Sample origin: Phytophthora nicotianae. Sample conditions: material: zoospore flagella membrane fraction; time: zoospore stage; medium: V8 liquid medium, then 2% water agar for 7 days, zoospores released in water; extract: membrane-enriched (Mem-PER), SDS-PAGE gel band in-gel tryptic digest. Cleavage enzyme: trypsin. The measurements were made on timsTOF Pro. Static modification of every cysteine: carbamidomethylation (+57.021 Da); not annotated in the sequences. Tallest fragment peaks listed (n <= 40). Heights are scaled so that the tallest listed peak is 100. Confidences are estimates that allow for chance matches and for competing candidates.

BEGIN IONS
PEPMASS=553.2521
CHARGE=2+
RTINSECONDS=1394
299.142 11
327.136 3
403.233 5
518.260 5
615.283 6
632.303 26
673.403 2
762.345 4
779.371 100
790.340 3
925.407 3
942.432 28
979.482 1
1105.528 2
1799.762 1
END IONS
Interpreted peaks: 403.23 [y3], 518.26 [y4], 632.30 [y5], 779.37 [y6], 942.43 [y7], 327.14 [b2], 615.28 [y5-17], 762.35 [y6-17], 925.41 [y7-17], 299.14 [a2]
Match: YYFNDLDR
How sure: 0.99
Intensity explained: 96% | Cleavages seen: 5 of 7 | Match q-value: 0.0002 | Measured neutral mass: 1104.490 Da | Residues the ladder does not order: L6-R8